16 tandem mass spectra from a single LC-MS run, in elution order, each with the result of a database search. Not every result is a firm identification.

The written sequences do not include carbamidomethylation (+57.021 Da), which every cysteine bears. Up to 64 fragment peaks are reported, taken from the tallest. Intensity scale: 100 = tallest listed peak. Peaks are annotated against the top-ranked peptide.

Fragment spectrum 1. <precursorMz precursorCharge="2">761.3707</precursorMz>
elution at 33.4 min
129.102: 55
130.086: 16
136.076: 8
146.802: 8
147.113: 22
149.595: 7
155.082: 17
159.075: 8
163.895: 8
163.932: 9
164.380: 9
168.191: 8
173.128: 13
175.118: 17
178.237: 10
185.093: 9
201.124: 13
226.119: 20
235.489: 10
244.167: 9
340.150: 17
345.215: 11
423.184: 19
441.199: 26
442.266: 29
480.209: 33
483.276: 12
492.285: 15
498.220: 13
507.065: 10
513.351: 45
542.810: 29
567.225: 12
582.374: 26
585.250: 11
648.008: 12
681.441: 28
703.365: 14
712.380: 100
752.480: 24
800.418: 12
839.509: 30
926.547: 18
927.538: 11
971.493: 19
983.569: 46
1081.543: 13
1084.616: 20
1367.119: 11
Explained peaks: 147.113 [y1], 513.351 [y4], 1081.543 [y10], 340.150 [b3], 441.199 [b4], 498.220 [b5], 585.250 [b6], 129.102 [y1-18], 130.086 [y1-17], 582.374 [y5-98], 681.441 [y6-98], 752.480 [y7-98], 839.509 [y8-98], 926.547 [y9-98], 983.569 [y10-98], 492.285 [y10-98^2], 1084.616 [y11-98], 542.810 [y11-98^2], 423.184 [b4-18], 480.209 [b5-18], 712.380 [parent-98^2], 159.075 [int TG], 173.128 [int VT-28], 201.124 [int VT]
Interpretation: (pyro)-QEVTGSSAVS(ph)PIRK (99%)
Formula: C61H105N18O25P | Share of listed intensity explained: 68% | Order not fixed by the main ion series: Q1-V3, S7-S10, P11-R13

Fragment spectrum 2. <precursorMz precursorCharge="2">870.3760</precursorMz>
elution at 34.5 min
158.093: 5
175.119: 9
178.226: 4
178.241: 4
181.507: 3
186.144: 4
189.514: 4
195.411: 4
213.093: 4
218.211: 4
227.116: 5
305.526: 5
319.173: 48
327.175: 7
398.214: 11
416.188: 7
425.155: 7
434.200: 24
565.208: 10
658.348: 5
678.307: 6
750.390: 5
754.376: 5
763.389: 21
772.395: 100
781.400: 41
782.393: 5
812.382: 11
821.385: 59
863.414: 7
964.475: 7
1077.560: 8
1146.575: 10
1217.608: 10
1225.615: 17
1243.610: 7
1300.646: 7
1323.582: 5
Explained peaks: 175.119 [y1], 319.173 [y3], 434.200 [y4], 863.414 [y9], 964.475 [y10], 1077.560 [y11], 425.155 [b3], 158.093 [y1-17], 416.188 [y4-18], 1146.575 [y12-98], 1217.608 [y13-98], 227.116 [b2-17], 327.175 [b3-98], 398.214 [b4-98], 565.208 [b5-98], 678.307 [b6-98], 1323.582 [b13-98], 821.385 [parent-98^2]
Interpretation: SRT(ph)AS(ph)LTSAASIDGSR (55%); or S(ph)RTAS(ph)LTSAASIDGSR (45%)
The fragments leave the site open.

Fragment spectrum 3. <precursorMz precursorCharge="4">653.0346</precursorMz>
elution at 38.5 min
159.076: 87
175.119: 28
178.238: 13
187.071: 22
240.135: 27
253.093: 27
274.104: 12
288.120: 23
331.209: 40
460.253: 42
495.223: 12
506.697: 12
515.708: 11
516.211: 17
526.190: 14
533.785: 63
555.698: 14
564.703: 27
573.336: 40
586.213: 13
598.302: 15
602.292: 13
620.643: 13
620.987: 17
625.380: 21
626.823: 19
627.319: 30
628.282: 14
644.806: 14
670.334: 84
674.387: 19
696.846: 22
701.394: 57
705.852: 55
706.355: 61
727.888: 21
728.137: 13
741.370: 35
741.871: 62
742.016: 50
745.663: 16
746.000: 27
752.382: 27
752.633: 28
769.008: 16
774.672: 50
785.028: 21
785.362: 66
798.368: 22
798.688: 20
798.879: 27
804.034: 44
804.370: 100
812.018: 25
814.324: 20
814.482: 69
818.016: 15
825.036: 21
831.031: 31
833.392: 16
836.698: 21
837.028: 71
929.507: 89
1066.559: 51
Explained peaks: 175.119 [y1], 331.209 [y3], 460.253 [y4], 573.336 [y5], 701.394 [y6], 814.482 [y7], 929.507 [y8], 1066.559 [y9], 533.785 [y9^2], 598.302 [y10^2], 626.823 [y11^2], 670.334 [y12^2], 705.852 [y13^2], 741.370 [y14^2], 798.879 [y15^2], 745.663 [y20^3], 774.672 [y21^3], 836.698 [y23^3], 159.076 [b2], 288.120 [b3], 602.292 [b6], 564.703 [b10^2], 696.846 [y13-18^2], 515.708 [b10-98^2], 555.698 [b10-18^2], 187.071 [int GE], 253.093 [int HD], 274.104 [int GES], 495.223 [int EHDI], 706.355 [y13^2 13C], 741.871 [y14^2 13C], 746.000 [y20^3 13C]
Interpretation: TGESARS(ph)EDDAASGEHDIQIEGVR (80%); or TGES(ph)ARSEDDAASGEHDIQIEGVR (20%)
The fragments leave the site open.

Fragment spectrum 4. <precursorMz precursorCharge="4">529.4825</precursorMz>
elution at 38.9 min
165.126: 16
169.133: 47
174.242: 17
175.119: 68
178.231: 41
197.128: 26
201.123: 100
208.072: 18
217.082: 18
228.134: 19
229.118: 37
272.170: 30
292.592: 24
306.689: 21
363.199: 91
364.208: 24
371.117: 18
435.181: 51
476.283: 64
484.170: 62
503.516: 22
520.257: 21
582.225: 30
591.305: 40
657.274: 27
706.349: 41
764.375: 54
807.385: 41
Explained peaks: 175.119 [y1], 363.199 [y3], 476.283 [y4], 591.305 [y5], 807.385 [y7], 229.118 [b2], 201.123 [a2], 217.082 [int TD]
Interpretation: VEPPHS(ph)SHEDLTDDLSTR (45%); or VEPPHSS(ph)HEDLTDDLSTR (45%)
The fragments leave the site open.

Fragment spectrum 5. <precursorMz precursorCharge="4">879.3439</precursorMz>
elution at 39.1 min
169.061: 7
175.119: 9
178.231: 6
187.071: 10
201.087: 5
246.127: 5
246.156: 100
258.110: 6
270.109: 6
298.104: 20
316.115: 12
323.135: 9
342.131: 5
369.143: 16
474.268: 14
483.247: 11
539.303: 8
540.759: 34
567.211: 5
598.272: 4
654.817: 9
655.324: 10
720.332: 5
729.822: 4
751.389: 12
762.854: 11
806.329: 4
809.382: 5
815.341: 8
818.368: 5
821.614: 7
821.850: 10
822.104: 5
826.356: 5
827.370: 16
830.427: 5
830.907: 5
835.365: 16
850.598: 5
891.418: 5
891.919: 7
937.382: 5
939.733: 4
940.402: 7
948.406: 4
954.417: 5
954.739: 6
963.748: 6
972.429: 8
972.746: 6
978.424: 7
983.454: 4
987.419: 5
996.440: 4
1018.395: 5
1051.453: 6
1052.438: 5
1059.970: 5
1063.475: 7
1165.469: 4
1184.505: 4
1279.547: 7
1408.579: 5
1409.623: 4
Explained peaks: 175.119 [y1], 246.156 [y2], 474.268 [y4], 809.382 [y7], 483.247 [y8^2], 540.759 [y9^2], 598.272 [y10^2], 654.817 [y11^2], 762.854 [y13^2], 827.370 [y14^2], 891.418 [y15^2], 187.071 [b2], 316.115 [b3], 1063.475 [y9-17], 818.368 [y14-18^2], 983.454 [y17-98^2], 169.061 [b2-18], 298.104 [b3-18], 369.143 [b4-18], 201.087 [int EA], 258.110 [int GEA], 655.324 [y11^2 13C], 891.919 [y15^2 13C]
Interpretation: EGEAAGGDHETES(ph)TS(ph)DKETDIDDRYGDLDAR (30%); or EGEAAGGDHET(ph)ESTS(ph)DKETDIDDRYGDLDAR (25%); or EGEAAGGDHETEST(ph)S(ph)DKETDIDDRYGDLDAR (20%); or EGEAAGGDHET(ph)ES(ph)TSDKETDIDDRYGDLDAR (5%); or other (20%)
The fragments leave the site open.

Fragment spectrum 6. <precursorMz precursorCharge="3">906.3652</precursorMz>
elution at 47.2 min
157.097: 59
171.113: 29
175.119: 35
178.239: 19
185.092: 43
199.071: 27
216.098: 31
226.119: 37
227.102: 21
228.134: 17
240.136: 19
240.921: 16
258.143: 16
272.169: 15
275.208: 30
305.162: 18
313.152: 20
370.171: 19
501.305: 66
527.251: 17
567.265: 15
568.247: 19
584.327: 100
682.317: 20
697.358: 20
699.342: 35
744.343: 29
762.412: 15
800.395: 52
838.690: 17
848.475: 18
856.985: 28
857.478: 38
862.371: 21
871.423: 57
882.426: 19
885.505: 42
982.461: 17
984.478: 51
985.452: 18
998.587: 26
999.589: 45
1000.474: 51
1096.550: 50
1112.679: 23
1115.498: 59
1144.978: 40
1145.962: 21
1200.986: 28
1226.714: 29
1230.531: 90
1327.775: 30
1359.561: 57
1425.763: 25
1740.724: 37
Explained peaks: 175.119 [y1], 584.327 [y4], 699.342 [y5], 800.395 [y6], 871.423 [y7], 1000.474 [y8], 1115.498 [y9], 1230.531 [y10], 1359.561 [y11], 744.343 [y12^2], 185.092 [b2], 313.152 [b3], 370.171 [b4], 305.162 [y2-17], 682.317 [y5-17], 982.461 [y8-18], 157.097 [a2], 226.119 [int PQ], 240.136 [int KE-18], 258.143 [int KE]
Interpretation: SPQGSSES(ph)TSSDKEDDEATDYVFR (25%); or SPQGSS(ph)ESTSSDKEDDEATDYVFR (20%); or SPQGSSESTS(ph)SDKEDDEATDYVFR (15%); or SPQGSSEST(ph)SSDKEDDEATDYVFR (10%); or other (30%)
The fragments leave the site open.

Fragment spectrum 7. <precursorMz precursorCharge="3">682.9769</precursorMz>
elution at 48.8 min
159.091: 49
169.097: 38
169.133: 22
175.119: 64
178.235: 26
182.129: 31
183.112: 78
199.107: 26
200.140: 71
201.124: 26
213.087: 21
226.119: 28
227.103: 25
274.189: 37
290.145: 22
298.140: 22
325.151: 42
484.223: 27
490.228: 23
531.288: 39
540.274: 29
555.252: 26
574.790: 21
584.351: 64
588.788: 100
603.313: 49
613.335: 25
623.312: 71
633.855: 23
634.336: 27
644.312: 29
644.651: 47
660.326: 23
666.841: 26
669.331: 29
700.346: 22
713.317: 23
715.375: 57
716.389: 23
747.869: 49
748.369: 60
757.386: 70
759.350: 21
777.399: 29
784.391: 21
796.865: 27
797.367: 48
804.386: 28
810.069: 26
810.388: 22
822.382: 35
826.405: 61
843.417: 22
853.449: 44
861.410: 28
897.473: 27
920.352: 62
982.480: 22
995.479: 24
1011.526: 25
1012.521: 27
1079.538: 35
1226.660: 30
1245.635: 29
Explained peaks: 175.119 [y1], 290.145 [y2], 490.228 [y4], 603.313 [y5], 716.389 [y6], 853.449 [y7], 982.480 [y8], 1079.538 [y9], 540.274 [y9^2], 759.350 [y13^2], 574.790 [y10-98^2], 1245.635 [y11-98], 623.312 [y11-98^2], 666.841 [y12-98^2], 804.386 [y15-98^2], 861.410 [y16-98^2], 325.151 [b3-17], 200.140 [a2]
Interpretation: QVNSTSSPS(ph)PEHLLAEDR (99%)
Formula: C81H132N25O35P | Share of listed intensity explained: 28% | Order not fixed by the main ion series: Q1-T5, S6-S9, A15-E16

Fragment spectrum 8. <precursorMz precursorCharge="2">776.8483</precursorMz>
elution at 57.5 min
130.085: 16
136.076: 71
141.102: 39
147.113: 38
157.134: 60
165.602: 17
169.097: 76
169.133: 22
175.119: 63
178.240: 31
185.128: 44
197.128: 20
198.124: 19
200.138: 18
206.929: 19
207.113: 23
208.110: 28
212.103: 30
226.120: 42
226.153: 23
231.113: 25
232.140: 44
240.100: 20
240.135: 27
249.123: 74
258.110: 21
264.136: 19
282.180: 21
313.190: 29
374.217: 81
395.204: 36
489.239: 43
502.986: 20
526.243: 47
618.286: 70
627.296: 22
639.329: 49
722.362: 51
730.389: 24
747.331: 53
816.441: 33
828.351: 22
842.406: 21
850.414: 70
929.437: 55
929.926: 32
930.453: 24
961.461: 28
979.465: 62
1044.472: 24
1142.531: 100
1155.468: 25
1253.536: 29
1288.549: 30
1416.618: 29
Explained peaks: 175.119 [y1], 232.140 [y2], 395.204 [y3], 526.243 [y4], 639.329 [y5], 185.128 [b2], 313.190 [b3], 722.362 [y6-98], 979.465 [y8-98], 1142.531 [y9-98], 157.134 [a2], 136.076 [imm(Y)]
Interpretation: ALQYEQT(ph)LMYGR (99%)
Formula: C65H102N17O23PS | Share of listed intensity explained: 32% | Order not fixed by the main ion series: A1-L2, Y4-T7

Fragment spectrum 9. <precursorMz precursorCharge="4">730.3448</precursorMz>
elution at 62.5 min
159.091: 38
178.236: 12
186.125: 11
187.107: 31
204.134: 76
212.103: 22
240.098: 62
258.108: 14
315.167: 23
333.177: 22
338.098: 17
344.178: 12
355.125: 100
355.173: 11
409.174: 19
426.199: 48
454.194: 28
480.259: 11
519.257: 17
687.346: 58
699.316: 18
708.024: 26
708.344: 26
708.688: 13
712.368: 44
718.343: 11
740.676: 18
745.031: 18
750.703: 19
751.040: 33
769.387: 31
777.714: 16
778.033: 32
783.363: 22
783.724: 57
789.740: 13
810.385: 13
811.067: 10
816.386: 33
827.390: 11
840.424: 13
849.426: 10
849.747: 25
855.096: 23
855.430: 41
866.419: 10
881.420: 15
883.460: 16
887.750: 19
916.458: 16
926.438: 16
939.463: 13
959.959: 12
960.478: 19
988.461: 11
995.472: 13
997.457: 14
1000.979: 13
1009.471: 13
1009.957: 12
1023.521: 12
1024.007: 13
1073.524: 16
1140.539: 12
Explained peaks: 204.134 [y2], 333.177 [y3], 519.257 [y4], 687.346 [y6], 344.178 [y6^2], 883.460 [y8], 712.368 [y13^2], 740.676 [y19^3], 783.363 [y20^3], 816.386 [y21^3], 887.750 [y23^3], 258.108 [b2], 186.125 [y2-18], 187.107 [y2-17], 315.167 [y3-18], 769.387 [y7-17], 995.472 [y9-17], 240.098 [b2-18], 355.125 [b3-18], 454.194 [b4-18], 699.316 [b12-98^2], 355.173 [int PAW], 159.091 [imm(W)]
Interpretation: EQDVVQGWRETS(ph)PTRGEPVPAWEGK (80%); or EQDVVQGWRET(ph)SPTRGEPVPAWEGK (10%)
The fragments leave the site open.

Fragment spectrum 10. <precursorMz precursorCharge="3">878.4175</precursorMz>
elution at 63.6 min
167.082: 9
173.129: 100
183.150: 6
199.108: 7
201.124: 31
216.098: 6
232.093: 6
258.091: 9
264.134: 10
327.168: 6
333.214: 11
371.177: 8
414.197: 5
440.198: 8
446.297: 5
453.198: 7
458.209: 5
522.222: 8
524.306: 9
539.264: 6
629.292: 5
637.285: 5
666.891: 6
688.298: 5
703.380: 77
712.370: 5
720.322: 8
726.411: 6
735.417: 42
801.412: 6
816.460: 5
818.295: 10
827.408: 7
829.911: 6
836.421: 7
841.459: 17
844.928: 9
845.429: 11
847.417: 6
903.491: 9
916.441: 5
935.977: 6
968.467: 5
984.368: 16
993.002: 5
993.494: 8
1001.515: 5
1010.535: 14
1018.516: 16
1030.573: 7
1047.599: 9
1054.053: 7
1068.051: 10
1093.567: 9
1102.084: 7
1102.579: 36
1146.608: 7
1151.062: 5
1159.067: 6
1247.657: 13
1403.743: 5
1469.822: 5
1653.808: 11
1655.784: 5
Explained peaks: 333.214 [y3], 446.297 [y4], 703.380 [y6], 816.460 [y7], 903.491 [y8], 1018.516 [y9], 1146.608 [y10], 1247.657 [y11], 1403.743 [y13], 201.124 [b2], 847.417 [b9], 801.412 [y15-98^2], 844.928 [y16-98^2], 327.168 [b4-18], 414.197 [b5-18], 629.292 [b7-18], 916.441 [b10-18], 173.129 [a2], 216.098 [int TN], 232.093 [int SGS], 258.091 [int PC], 845.429 [y16-98^2 13C]
Interpretation: SLSGSTNTVSS(ph)EGVTKDSIPCLSVK (75%); or SLSGSTNTVS(ph)SEGVTKDSIPCLSVK (20%)
The fragments leave the site open.

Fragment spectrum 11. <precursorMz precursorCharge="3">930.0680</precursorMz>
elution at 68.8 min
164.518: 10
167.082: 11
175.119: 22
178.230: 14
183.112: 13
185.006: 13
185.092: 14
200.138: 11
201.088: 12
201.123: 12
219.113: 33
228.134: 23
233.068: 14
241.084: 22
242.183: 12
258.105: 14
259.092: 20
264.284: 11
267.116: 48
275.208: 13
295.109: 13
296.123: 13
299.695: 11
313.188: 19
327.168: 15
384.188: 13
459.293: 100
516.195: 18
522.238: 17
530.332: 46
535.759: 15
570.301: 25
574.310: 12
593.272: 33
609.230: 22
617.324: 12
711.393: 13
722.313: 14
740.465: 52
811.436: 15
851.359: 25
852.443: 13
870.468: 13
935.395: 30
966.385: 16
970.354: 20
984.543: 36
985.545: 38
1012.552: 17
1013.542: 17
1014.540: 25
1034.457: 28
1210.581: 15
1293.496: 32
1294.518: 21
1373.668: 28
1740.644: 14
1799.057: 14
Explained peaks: 175.119 [y1], 522.238 [y4], 593.272 [y5], 722.313 [y6], 851.359 [y7], 966.385 [y8], 242.183 [b2], 870.468 [b8], 1293.496 [y11-98], 852.443 [b8-18]
Interpretation: KLPSESDLLEGEVT(ph)DEDEEAEMSR (75%); or KLPSES(ph)DLLEGEVTDEDEEAEMSR (5%); or KLPS(ph)ESDLLEGEVTDEDEEAEMSR (5%)
The fragments leave the site open.

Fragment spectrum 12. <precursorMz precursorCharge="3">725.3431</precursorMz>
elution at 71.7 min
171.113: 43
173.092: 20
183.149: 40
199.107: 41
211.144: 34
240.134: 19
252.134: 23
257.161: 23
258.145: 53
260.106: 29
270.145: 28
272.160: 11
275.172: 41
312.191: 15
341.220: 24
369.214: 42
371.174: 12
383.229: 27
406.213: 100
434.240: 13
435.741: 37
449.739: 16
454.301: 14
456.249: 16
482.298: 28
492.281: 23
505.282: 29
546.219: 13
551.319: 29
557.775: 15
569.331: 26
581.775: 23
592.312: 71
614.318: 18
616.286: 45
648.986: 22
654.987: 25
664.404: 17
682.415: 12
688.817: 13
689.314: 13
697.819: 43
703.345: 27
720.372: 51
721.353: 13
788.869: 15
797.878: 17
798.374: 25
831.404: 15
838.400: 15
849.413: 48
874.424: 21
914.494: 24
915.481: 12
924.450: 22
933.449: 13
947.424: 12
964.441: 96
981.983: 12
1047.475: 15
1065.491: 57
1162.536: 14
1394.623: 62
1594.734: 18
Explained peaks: 275.172 [y2], 406.213 [y3], 505.282 [y4], 592.312 [y5], 720.372 [y6], 849.413 [y7], 964.441 [y8], 1065.491 [y9], 1162.536 [y10], 581.775 [y10^2], 211.144 [b2], 312.191 [b3], 383.229 [b4], 482.298 [b5], 569.331 [b6], 682.415 [b7], 257.161 [y2-18], 258.145 [y2-17], 703.345 [y6-17], 831.404 [y7-18], 947.424 [y8-17], 1047.475 [y9-18], 616.286 [y11-98^2], 1394.623 [y12-98], 697.819 [y12-98^2], 1594.734 [y14-98], 797.878 [y14-98^2], 933.449 [y17-98^2], 981.983 [y18-98^2], 551.319 [b6-18], 664.404 [b7-18], 914.494 [b9-98], 183.149 [a2], 454.301 [a5], 171.113 [int AV], 173.092 [int TA], 199.107 [int PT], 252.134 [int PTA-18], 260.106 [int MQ], 270.145 [int PTA], 272.160 [int TAV], 369.214 [int PTAV], 456.249 [int PTAVS], 798.374 [y14-98^2 13C]
Interpretation: LPTAVSLYS(ph)PTDEQSVMQK (99%)
Formula: C91H149N22O35PS | Share of listed intensity explained: 80% | Order not fixed by the main ion series: L1-P2, Y8-S9, Q18-K19

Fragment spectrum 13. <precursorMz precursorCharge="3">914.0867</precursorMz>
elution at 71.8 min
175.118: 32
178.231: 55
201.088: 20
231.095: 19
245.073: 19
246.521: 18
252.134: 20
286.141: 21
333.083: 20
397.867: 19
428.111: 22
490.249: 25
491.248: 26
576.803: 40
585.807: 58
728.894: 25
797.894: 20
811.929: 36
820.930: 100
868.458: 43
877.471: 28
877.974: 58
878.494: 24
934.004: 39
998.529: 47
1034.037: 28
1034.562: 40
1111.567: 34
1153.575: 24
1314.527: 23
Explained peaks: 175.118 [y1], 490.249 [y4], 585.807 [y11^2], 820.930 [y16^2], 877.471 [y17^2], 934.004 [y18^2], 998.529 [y19^2], 1034.037 [y20^2], 1153.575 [y11-17], 576.803 [y11-18^2], 811.929 [y16-18^2], 868.458 [y17-18^2], 1111.567 [y22-17^2], 333.083 [int CGD], 877.974 [y17^2 13C]
Interpretation: SSS(ph)CGDAELLGQATLPVGSPSRPMSR (35%); or SS(ph)SCGDAELLGQATLPVGSPSRPMSR (30%); or S(ph)SSCGDAELLGQATLPVGSPSRPMSR (25%)
The fragments leave the site open.

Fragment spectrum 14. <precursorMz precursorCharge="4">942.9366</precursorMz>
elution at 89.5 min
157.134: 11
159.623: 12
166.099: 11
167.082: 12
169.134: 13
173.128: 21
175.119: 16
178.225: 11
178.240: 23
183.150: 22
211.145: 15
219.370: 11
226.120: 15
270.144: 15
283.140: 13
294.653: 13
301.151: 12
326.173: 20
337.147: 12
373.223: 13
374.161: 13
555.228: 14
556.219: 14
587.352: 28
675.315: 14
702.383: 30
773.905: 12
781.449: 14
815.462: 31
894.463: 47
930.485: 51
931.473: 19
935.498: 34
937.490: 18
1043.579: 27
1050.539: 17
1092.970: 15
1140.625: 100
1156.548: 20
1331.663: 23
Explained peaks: 175.119 [y1], 373.223 [y3], 587.352 [y5], 702.383 [y6], 815.462 [y7], 930.485 [y8], 1043.579 [y9], 1140.625 [y10], 1331.663 [y23^2], 301.151 [b3], 675.315 [b6], 283.140 [b3-18], 183.150 [int PL-28], 211.145 [int PL], 326.173 [int PLD]
Interpretation: VNSLCTDDDSPHKQFSTSSIDLT(ph)PLDIDTLPTR (25%); or VNSLCTDDDS(ph)PHKQFSTSSIDLTPLDIDTLPTR (15%); or VNSLCTDDDSPHKQFS(ph)TSSIDLTPLDIDTLPTR (15%); or VNSLCTDDDSPHKQFSTSS(ph)IDLTPLDIDTLPTR (10%); or other (35%)
The fragments leave the site open.

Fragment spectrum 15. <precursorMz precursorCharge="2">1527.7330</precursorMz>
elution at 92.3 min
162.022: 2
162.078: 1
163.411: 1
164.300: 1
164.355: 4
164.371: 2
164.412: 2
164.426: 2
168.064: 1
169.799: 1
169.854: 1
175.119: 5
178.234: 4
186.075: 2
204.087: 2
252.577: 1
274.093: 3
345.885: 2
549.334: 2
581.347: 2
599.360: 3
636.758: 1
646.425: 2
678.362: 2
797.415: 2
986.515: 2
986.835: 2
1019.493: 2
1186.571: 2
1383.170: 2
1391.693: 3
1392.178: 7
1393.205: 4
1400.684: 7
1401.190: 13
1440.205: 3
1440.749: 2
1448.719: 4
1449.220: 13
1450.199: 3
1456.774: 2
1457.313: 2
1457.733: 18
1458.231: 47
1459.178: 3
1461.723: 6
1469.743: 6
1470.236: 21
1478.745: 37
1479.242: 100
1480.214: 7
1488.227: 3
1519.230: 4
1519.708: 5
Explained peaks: 175.119 [y1], 549.334 [y4], 678.362 [y5], 1400.684 [y11], 599.360 [b5], 1186.571 [b11], 581.347 [b5-18], 797.415 [b7-18], 1391.693 [b27-98^2], 1478.745 [parent-98^2], 1519.230 [parent-17^2], 1479.242 [parent-98^2 13C]
Interpretation: RLSLESEGANEGATAAPELS(ph)ALEEAFRR (30%); or RLSLESEGANEGAT(ph)AAPELSALEEAFRR (15%); or RLSLES(ph)EGANEGATAAPELSALEEAFRR (5%); or other (50%)
The fragments leave the site open.

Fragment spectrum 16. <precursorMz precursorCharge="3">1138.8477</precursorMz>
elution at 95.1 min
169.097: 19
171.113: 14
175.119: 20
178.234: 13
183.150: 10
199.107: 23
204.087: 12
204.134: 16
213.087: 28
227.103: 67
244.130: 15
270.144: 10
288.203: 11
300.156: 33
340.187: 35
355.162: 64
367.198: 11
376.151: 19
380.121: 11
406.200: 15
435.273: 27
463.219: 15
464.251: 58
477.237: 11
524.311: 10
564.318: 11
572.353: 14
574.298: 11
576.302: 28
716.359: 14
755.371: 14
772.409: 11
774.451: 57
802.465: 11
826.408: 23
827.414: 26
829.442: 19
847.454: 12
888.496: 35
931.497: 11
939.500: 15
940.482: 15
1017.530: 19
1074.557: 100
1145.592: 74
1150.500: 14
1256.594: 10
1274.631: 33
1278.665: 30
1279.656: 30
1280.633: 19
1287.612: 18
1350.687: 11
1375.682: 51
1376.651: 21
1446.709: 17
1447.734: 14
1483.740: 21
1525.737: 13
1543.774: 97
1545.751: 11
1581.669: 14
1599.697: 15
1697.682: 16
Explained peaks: 175.119 [y1], 288.203 [y2], 572.353 [y5], 802.465 [y7], 931.497 [y8], 1287.612 [y10], 1483.740 [y12]
Interpretation: DSSLSQVCSPAADPEEEEPVY(ph)IEMVGNILR (60%); or other (40%)

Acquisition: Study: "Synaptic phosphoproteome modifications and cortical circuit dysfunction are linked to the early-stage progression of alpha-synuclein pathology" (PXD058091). Organism of origin: Mus musculus. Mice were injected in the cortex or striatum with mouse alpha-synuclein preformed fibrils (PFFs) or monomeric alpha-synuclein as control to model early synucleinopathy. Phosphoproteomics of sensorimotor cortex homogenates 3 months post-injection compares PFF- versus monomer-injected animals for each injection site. Experimental condition: strain: C57; material: sensorimotor cortex homogenate; treatment: alpha-synuclein preformed fibrils; time: 3 months post-injection; extract: phosphopeptide enrichment (PolyMAC). Digestion protease: trypsin. MS/MS on Orbitrap Fusion Lumos, fragmentation by HCD.